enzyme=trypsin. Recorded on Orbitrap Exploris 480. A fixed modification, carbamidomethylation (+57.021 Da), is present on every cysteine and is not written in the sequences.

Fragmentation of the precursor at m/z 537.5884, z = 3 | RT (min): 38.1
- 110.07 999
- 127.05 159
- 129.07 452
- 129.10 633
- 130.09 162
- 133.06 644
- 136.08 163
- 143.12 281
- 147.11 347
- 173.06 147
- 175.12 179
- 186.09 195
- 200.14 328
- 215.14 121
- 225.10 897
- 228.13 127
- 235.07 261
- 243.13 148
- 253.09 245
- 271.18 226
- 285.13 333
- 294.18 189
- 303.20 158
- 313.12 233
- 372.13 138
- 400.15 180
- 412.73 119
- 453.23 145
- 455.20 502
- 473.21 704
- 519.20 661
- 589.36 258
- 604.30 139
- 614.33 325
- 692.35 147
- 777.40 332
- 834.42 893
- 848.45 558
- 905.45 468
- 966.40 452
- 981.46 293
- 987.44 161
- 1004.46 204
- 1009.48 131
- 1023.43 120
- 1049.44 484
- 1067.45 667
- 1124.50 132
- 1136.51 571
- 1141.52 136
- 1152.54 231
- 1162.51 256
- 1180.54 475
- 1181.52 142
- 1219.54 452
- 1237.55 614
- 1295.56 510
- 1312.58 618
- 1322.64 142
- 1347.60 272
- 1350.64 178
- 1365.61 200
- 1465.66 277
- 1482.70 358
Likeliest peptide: GAGLGGGHDEREQTLN
ID confidence: 0.99
Chemical formula: C64H103N23O26
Calculated monoisotopic mass: 1609.7445 Da
Intensity explained: 33%
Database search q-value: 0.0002
Cleavage: one end was not made by the enzyme
Assignments:
ion	m/z
y1	133.06
y8	1004.46
y9	1141.52
y12	1312.58
y14	1482.70
b2	129.07
b3	186.09
b12	1136.51
b14	1365.61
y2-H2O	228.13
y8-NH3	987.44
y9-NH3	1124.50
y10-H2O	1180.54
y10-NH3	1181.52
y11-H2O	1237.55
y12-NH3	1295.56
y14-NH3	1465.66
b14-H2O	1347.60
immonium H	110.07